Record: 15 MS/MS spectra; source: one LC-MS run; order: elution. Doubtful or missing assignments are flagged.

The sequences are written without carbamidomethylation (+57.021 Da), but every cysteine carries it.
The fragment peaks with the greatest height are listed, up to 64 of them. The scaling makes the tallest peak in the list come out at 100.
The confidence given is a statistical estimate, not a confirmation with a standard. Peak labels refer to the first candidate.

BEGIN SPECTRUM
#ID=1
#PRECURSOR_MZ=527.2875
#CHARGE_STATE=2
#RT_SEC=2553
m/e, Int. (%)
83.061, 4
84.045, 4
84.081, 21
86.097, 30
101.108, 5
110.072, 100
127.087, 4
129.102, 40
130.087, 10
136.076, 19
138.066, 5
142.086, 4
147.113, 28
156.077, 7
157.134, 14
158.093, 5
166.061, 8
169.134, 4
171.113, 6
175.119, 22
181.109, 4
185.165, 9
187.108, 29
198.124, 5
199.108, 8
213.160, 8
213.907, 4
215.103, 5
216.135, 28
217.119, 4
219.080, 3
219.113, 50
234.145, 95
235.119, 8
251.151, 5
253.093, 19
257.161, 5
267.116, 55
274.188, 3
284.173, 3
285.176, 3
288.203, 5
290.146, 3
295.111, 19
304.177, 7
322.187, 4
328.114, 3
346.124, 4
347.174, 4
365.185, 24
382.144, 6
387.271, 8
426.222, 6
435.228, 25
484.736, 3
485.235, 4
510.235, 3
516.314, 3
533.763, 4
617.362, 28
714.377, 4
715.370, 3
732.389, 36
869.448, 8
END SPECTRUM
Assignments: 175.119 (y1 +R) | 274.188 (y2 +V) | 387.271 (y3 +I) | 516.314 (y4 +E) | 617.362 (y5 +T) | 732.389 (y6 +D) | 869.448 (y7 +H) | 435.228 (y7^2+) | 322.187 (b3 +ALH) | 219.113 (b4^2+ +D) | 158.093 (y1-17) | 257.161 (y2-17) | 714.377 (y6-18) | 426.222 (y7-18^2+) | 304.177 (b3-18) | 157.134 (a2) | 328.114 (int DTE-18) | 346.124 (int DTE) | 84.045 (imm. E-18) | 86.097 (imm. L/I) | 110.072 (imm. H)
Best match: ALHDTEIVR (confidence 99%)

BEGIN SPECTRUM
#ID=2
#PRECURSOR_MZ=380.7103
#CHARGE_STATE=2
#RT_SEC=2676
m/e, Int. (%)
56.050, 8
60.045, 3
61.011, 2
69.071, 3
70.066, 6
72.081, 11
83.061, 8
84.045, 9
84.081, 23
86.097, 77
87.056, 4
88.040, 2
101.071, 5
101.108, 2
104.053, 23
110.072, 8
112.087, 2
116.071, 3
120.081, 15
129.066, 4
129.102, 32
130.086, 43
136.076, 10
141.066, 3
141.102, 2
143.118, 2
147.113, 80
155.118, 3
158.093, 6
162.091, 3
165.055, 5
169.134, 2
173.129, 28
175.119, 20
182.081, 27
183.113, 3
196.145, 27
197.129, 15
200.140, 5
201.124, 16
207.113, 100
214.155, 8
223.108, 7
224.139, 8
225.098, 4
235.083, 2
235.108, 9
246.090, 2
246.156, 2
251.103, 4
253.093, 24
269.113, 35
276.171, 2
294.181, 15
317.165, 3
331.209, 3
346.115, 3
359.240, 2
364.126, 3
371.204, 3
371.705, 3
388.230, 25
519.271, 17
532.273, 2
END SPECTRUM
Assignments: 175.119 (y1 +R) | 331.209 (y3 +GV) | 388.230 (y4 +G) | 519.271 (y5 +M) | 158.093 (y1-17) | 371.204 (y4-17) | 224.139 (b2-18) | 101.071 (a1) | 214.155 (a2) | 371.705 (parent-18^2+) | 246.090 (int MGG) | 72.081 (imm. V) | 84.045 (imm. Q-17) | 86.097 (imm. L/I) | 104.053 (imm. M) | 112.087 (imm. R-17)
Best match: QLMGGVR (confidence 70%); alternatively something unlisted (confidence 30%)

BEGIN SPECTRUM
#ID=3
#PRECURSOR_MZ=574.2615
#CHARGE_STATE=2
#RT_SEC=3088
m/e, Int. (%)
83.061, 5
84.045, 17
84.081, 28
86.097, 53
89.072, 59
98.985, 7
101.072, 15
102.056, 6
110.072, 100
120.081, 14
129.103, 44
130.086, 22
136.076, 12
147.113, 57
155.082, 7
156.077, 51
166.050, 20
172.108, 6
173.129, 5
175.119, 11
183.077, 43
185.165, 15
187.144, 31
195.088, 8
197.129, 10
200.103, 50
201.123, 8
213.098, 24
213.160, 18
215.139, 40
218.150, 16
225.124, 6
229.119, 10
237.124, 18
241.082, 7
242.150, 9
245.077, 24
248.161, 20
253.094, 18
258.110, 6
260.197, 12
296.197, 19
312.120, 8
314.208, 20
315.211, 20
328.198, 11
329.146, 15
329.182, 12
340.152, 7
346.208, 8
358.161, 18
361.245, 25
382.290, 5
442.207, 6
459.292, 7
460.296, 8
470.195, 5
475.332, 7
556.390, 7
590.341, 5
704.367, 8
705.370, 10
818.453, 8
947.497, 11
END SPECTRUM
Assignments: 156.077 (y1 +H) | 213.098 (y2 +G) | 442.207 (y8^2+) | 195.088 (y2-18) | 237.124 (a2) | 329.182 (int GTLG) | 86.097 (imm. L/I) | 110.072 (imm. H) | 120.081 (imm. F) | 136.076 (imm. Y)
Best match: TYHDFGTLGH (confidence 35%); alternatively something unlisted (confidence 65%)

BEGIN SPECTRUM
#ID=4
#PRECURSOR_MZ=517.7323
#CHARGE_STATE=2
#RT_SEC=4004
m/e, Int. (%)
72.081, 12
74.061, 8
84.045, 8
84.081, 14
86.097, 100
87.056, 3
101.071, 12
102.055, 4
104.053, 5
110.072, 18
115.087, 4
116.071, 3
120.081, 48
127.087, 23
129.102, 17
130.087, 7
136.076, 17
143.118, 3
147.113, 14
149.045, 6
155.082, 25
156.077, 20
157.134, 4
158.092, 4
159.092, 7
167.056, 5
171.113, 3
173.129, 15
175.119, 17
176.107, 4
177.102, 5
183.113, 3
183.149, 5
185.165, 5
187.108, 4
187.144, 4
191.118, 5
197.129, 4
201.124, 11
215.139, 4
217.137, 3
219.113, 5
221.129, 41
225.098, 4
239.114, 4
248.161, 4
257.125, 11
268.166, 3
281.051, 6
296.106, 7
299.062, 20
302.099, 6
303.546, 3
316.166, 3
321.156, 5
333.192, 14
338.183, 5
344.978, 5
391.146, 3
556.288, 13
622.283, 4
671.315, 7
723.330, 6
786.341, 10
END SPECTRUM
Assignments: 175.119 (y1 +R) | 338.183 (y2 +Y) | 556.288 (y4 +AF) | 671.315 (y5 +D) | 786.341 (y6 +D) | 158.092 (y1-17) | 321.156 (y2-17) | 74.061 (a1) | 221.129 (a2) | 302.099 (int DDA) | 120.081 (imm. F) | 136.076 (imm. Y)
Best match: TFDDAFYR (confidence 85%); alternatively something unlisted (confidence 15%)

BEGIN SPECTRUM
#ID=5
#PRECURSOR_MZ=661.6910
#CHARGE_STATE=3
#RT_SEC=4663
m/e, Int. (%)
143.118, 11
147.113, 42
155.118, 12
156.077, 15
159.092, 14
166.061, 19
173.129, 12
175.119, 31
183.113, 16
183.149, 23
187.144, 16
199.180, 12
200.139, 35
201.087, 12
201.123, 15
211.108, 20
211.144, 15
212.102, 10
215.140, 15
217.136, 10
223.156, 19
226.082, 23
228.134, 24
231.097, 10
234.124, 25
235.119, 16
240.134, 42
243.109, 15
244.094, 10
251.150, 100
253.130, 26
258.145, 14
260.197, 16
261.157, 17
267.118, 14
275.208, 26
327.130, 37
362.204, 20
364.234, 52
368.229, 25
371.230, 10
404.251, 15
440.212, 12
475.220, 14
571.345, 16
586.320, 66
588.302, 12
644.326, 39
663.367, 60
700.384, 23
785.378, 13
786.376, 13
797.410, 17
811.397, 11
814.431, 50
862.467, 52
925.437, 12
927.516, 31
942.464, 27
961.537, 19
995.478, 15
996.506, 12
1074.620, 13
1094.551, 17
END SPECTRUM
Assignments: 147.113 (y1 +K) | 260.197 (y2 +L) | 586.320 (y5 +PND) | 942.464 (y8 +NQN) | 371.230 (b3 +KIE) | 571.345 (b5 +SI) | 700.384 (b6 +E) | 814.431 (b7 +N) | 927.516 (b8 +I) | 811.397 (y7-17) | 925.437 (y8-17) | 797.410 (b7-17) | 327.130 (int PND) | 440.212 (int PNDL)
Best match: KIESIENIINQNPNDLK as its M+1 isotope (confidence 99%)

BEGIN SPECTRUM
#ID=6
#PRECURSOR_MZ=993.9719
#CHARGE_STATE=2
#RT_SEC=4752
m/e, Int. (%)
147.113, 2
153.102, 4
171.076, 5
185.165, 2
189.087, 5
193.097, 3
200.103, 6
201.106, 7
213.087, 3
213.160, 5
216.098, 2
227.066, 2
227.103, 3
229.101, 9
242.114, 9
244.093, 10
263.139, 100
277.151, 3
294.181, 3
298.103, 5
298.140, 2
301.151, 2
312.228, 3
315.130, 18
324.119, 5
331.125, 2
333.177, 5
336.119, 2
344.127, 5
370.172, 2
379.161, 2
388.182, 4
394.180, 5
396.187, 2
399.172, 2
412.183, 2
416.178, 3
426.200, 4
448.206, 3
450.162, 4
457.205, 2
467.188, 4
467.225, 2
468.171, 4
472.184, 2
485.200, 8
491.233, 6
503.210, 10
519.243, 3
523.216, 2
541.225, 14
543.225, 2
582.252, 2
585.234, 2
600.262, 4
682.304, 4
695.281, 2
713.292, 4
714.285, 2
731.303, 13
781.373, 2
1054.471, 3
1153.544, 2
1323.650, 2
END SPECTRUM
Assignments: 147.113 (y1 +K) | 294.181 (y2 +F) | 1054.471 (y9) | 1153.544 (y10 +V) | 1323.650 (y12 +AV) | 336.119 (b3 +GYD) | 193.097 (a2)
Best match: GYDSAGIAVVN[Deamidated]DDNTTVFK (confidence 20%); alternatively GYDSAGIAVVNDDN[Deamidated]TTVFK (confidence 15%); alternatively something unlisted (confidence 65%)

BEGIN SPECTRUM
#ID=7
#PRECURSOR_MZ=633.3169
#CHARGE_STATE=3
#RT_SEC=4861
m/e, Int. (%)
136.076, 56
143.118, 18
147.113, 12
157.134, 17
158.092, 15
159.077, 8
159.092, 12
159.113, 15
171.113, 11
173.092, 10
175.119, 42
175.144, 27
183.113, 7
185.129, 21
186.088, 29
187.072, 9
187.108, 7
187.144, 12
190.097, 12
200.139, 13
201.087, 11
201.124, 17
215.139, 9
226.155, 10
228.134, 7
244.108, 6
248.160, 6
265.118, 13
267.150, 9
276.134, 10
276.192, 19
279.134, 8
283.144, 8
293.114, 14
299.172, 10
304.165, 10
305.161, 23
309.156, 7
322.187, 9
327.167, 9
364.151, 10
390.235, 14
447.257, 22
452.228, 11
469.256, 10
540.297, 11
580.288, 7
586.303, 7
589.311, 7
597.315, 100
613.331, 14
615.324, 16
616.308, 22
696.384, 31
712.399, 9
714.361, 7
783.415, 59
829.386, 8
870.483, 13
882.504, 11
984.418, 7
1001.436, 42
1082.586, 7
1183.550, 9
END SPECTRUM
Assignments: 175.119 (y1 +R) | 322.187 (y2 +F) | 469.256 (y3 +F) | 540.297 (y4 +A) | 597.315 (y5 +G) | 696.384 (y6 +V) | 783.415 (y7 +S) | 226.155 (b2 +KP) | 228.134 (b4^2+ +TQ) | 586.303 (b5 +M) | 714.361 (b6 +Q) | 829.386 (b7 +D) | 1001.436 (b9 +GD) | 158.092 (y1-17) | 305.161 (y2-17) | 452.228 (y3-17) | 580.288 (y5-17) | 984.418 (b9-17) | 1183.550 (b11-18) | 159.113 (int SV-28) | 183.113 (int IS-18) | 187.108 (int SV) | 201.124 (int IS) | 276.134 (int GAF) | 309.156 (int PTQ-18) | 327.167 (int PTQ)
Best match: KPTQMQDGDISVGAFFR as its M+1 isotope (confidence 99%)

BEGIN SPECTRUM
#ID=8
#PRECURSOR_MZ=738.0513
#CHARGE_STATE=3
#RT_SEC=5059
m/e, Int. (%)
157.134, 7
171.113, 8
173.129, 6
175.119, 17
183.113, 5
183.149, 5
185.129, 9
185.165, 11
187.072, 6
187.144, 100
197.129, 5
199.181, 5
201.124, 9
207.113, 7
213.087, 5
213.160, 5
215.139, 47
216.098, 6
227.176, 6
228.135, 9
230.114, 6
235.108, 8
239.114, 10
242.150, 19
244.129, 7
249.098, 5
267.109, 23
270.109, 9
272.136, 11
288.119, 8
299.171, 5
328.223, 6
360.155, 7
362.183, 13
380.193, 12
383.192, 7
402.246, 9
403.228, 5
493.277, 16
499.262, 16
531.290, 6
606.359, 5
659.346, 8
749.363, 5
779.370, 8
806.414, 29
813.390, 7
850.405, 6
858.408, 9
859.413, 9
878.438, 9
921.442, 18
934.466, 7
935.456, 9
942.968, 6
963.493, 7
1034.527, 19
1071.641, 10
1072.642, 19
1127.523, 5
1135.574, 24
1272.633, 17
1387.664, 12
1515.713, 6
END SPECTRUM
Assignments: 175.119 (y1 +R) | 402.246 (y3 +QV) | 531.290 (y4 +E) | 659.346 (y5 +Q) | 806.414 (y6 +F) | 921.442 (y7 +D) | 1034.527 (y8 +L) | 1135.574 (y9 +T) | 1272.633 (y10 +H) | 1387.664 (y11 +N[Deamidated]) | 1515.713 (y12 +Q) | 942.968 (y16^2+) | 215.139 (b2 +TL) | 328.223 (b3 +L) | 749.363 (y12-18^2+) | 813.390 (y13-18^2+) | 197.129 (b2-18) | 187.144 (a2) | 157.134 (int LA-28) | 171.113 (int GL) | 185.129 (int LA) | 199.181 (int LL-28) | 227.176 (int LL) | 228.135 (int QV) | 239.114 (int HT) | 242.150 (int LQ) | 299.171 (int GLQ)
Best match: TLLAGLQQN[Deamidated]HTLDFQEQVR (confidence 90%); alternatively TLLAGLQQ[Deamidated]NHTLDFQEQVR (confidence 5%)

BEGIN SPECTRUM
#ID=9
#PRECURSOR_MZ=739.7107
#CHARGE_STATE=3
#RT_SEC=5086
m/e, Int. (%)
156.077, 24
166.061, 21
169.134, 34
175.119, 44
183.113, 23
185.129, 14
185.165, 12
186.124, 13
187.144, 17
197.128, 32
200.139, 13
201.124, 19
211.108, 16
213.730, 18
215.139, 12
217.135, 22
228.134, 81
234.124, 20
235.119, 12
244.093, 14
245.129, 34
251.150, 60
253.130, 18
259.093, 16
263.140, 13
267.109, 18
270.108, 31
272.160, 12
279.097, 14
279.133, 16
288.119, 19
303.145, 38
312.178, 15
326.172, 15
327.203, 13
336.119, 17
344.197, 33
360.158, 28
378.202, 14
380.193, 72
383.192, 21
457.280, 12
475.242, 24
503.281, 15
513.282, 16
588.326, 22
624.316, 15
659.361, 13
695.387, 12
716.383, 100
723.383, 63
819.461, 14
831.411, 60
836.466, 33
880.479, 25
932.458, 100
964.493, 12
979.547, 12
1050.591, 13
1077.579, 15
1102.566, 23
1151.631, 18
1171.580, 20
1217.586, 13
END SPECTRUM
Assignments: 175.119 (y1 +R) | 312.178 (y2 +H) | 475.242 (y3 +Y) | 588.326 (y4 +L) | 659.361 (y5 +A) | 716.383 (y6 +G) | 831.411 (y7 +N[Deamidated]) | 932.458 (y8 +T) | 1102.566 (y10 +GI) | 1217.586 (y11 +D) | 251.150 (b2 +IH) | 380.193 (b3 +E) | 624.316 (b5 +PF) | 723.383 (b6 +V) | 836.466 (b7 +I) | 1171.580 (b10 +YDG) | 695.387 (a6) | 185.129 (int AL) | 187.144 (int IT-28) | 197.128 (int IT-18) | 215.139 (int IT) | 217.135 (int PF-28) | 244.093 (int N[Deamidated]GA) | 245.129 (int PF) | 267.109 (int HE) | 272.160 (int GIT) | 279.097 (int YD) | 336.119 (int YDG) | 344.197 (int PFV) | 457.280 (int PFVI)
Best match: IHEPFVIYDGITN[Deamidated]GALYHR as its M+1 isotope (confidence 90%)

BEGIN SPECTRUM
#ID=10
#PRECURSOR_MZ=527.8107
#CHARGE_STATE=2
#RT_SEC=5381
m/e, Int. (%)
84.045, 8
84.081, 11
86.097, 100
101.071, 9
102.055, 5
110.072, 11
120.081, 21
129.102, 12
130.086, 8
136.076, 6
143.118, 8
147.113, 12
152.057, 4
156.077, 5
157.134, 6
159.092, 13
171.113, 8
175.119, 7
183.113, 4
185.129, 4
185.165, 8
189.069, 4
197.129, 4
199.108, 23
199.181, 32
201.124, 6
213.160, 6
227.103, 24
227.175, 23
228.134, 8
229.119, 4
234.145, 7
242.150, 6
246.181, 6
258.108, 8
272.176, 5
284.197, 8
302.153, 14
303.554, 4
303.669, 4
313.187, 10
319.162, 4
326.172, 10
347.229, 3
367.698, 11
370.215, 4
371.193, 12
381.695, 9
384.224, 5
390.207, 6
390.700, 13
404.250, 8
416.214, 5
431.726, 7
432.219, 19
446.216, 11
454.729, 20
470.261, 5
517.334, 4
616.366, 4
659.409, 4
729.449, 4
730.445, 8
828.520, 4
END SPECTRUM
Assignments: 147.113 (y1 +K) | 246.181 (y2 +V) | 616.366 (y5 +EQI) | 729.449 (y6 +I) | 828.520 (y7 +V) | 227.103 (b2 +PE) | 326.172 (b3 +V) | 129.102 (y1-18) | 130.086 (y1-17) | 199.108 (a2) | 371.193 (int IEQ) | 470.261 (int VIEQ) | 84.045 (imm. E-18) | 84.081 (imm. K-17) | 86.097 (imm. L/I) | 101.071 (imm. Q) | 102.055 (imm. E)
Best match: PEVIEQIVK (confidence 70%); alternatively something unlisted (confidence 30%)

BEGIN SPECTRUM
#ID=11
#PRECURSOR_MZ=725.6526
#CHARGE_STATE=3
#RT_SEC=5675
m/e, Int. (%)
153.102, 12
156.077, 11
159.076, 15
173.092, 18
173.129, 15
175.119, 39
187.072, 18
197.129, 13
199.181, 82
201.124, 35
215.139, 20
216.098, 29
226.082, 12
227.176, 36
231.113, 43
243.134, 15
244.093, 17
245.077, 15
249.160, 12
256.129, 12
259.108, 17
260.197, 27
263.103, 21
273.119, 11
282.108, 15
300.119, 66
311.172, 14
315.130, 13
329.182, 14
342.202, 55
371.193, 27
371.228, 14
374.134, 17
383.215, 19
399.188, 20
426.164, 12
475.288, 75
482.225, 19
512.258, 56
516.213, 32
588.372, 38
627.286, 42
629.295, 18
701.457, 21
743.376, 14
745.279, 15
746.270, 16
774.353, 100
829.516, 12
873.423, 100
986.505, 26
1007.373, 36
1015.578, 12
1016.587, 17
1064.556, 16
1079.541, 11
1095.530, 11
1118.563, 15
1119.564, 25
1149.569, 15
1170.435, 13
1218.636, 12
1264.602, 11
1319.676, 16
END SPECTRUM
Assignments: 175.119 (y1 +R) | 383.215 (y3 +AH) | 512.258 (y4 +E) | 627.286 (y5 +D) | 774.353 (y6 +F) | 873.423 (y7 +V) | 986.505 (y8 +I) | 1149.569 (y9 +Y) | 1264.602 (y10 +D) | 259.108 (b2-17) | 374.134 (b3-17) | 745.279 (b6-18) | 746.270 (b6-17) | 1007.373 (b8-18) | 1170.435 (b9-18) | 426.164 (int FDY)
Best match: QFDENEFDYIVFDEAHR as its M+1 isotope (confidence 98%)

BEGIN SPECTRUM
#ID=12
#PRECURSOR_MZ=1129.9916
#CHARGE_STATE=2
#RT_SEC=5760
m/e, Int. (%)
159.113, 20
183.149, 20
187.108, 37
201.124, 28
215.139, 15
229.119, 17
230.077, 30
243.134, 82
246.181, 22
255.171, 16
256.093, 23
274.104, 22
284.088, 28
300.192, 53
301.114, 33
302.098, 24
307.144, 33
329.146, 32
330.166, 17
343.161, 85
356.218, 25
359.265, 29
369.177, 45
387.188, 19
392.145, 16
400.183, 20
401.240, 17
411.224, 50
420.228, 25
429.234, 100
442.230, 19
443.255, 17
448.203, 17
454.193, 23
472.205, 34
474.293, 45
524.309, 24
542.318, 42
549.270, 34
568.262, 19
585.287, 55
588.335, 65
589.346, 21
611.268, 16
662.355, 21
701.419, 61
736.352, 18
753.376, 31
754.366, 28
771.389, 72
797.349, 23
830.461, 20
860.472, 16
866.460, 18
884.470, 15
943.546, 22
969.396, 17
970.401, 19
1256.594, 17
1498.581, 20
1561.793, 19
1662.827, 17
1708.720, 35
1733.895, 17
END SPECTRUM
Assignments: 448.203 (y4) | 611.268 (y5 +Y) | 797.349 (y6 +W) | 969.396 (y8 +GD) | 274.104 (b3 +EGS) | 387.188 (b4 +L) | 256.093 (b3-18) | 369.177 (b4-18) | 970.401 (y8 isotope)
Best match: EGSLYPLSYYDGDWYGEDK as its M+2 isotope (confidence 90%)

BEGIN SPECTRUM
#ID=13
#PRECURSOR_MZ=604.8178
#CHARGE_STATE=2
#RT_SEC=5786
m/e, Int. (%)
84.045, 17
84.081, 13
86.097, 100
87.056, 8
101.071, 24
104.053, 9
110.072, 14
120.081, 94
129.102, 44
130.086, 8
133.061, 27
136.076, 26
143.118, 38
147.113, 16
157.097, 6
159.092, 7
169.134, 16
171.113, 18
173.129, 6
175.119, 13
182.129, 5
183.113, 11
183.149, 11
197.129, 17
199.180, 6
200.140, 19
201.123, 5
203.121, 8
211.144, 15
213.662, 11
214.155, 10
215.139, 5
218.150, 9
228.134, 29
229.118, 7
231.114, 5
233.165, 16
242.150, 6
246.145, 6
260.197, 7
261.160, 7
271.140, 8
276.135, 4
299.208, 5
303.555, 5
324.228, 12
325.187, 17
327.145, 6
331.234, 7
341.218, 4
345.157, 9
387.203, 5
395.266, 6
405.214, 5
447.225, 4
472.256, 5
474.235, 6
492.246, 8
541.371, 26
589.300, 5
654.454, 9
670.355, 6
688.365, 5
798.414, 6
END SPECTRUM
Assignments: 133.061 (y1 +N) | 246.145 (y2 +I) | 242.150 (b2 +QL) | 405.214 (b3 +Y) | 492.246 (b4 +S) | 589.300 (b5 +P) | 688.365 (b6 +V) | 228.134 (y2-18) | 229.118 (y2-17) | 387.203 (b3-18) | 474.235 (b4-18) | 670.355 (b6-18) | 798.414 (b7-18) | 101.071 (a1) | 214.155 (a2) | 325.187 (int PVQ) | 447.225 (int YSPV) | 472.256 (int PVQF) | 84.045 (imm. Q-17) | 86.097 (imm. L/I) | 87.056 (imm. N) | 120.081 (imm. F) | 136.076 (imm. Y)
Best match: QLYSPVQFIN (confidence 90%)

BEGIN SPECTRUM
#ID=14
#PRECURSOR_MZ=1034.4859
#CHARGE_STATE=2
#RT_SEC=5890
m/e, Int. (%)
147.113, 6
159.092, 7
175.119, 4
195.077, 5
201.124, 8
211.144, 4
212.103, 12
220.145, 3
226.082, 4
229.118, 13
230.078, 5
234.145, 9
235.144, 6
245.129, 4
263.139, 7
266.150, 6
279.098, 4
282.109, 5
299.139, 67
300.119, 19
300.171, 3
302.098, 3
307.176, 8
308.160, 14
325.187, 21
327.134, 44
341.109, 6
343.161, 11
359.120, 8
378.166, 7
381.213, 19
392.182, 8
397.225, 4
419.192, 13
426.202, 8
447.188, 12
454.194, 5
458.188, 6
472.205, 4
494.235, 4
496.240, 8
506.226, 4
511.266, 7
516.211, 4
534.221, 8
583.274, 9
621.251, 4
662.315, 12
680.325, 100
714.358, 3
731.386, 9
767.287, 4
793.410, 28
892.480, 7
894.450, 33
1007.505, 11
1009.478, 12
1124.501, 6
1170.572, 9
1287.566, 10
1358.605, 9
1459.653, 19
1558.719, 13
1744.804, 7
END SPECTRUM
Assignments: 147.113 (y1 +K) | 234.145 (y2 +S) | 381.213 (y3 +F) | 496.240 (y4 +D) | 583.274 (y5 +S) | 680.325 (y6 +P) | 793.410 (y7 +L) | 892.480 (y8 +V) | 1007.505 (y9 +D) | 1170.572 (y10 +Y) | 327.134 (b2 +YY) | 426.202 (b3 +V) | 662.315 (y6-18) | 767.287 (b6-17) | 299.139 (a2) | 201.124 (int VE-28) | 211.144 (int LP) | 229.118 (int VE) | 230.078 (int ND) | 235.144 (int YV-28) | 263.139 (int YV) | 279.098 (int YD) | 282.109 (int PSD-18) | 300.119 (int PSD) | 341.109 (int END-18) | 343.161 (int VEN) | 359.120 (int END) | 378.166 (int YDV) | 392.182 (int YVE) | 447.188 (int PSDF) | 458.188 (int VEND) | 472.205 (int ENDL) | 506.226 (int YVEN) | 534.221 (int PSDFS)
Best match: YYVENDLYDVLPSDFSK as its M+1 isotope (confidence 99%)

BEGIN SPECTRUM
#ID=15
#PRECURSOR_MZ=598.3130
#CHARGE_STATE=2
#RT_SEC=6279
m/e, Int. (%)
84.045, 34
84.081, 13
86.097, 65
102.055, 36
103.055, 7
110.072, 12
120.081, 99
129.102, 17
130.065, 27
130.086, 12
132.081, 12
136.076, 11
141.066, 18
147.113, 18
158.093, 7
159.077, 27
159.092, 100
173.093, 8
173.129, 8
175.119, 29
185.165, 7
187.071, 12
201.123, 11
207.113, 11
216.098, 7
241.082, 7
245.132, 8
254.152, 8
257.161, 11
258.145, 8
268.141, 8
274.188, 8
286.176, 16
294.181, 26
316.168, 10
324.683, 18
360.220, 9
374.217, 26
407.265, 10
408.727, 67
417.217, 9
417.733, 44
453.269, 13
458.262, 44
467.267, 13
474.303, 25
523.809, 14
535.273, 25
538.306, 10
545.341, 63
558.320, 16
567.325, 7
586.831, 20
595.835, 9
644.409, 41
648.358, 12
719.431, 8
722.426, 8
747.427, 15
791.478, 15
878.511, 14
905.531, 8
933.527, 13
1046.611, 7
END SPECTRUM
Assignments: 147.113 (y1 +K) | 294.181 (y2 +F) | 407.265 (y3 +I) | 538.306 (y4 +M) | 722.426 (y6 +AL) | 187.071 (b2 +GE) | 129.102 (y1-18) | 130.086 (y1-17) | 159.077 (a2) | 286.176 (int TAL) | 316.168 (int ALM) | 417.217 (int TALM) | 84.045 (imm. E-18) | 84.081 (imm. K-17) | 86.097 (imm. L/I) | 102.055 (imm. E) | 120.081 (imm. F) | 159.092 (imm. W)
Best match: GEWTALMIFK (confidence 90%)

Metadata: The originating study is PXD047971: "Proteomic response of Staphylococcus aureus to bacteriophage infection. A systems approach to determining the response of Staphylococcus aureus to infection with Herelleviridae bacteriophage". The sample is from Staphylococcus aureus. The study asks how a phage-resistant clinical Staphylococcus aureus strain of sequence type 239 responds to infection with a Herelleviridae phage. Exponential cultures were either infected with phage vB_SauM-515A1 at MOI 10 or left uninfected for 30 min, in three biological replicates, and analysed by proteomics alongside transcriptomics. Cells were lysed with lysostaphin and deoxycholate, reduced with TCEP, alkylated with chloroacetamide, precipitated with chloroform-methanol, digested with trypsin and desalted on C18. Analysis was by nanoLC reversed-phase C18 on a Q Exactive HF-X with nano-ESI. Conditions of this sample: strain: SA191REV (sequence type 239); material: cells; medium: LB. Proteins were subjected to digestion with trypsin.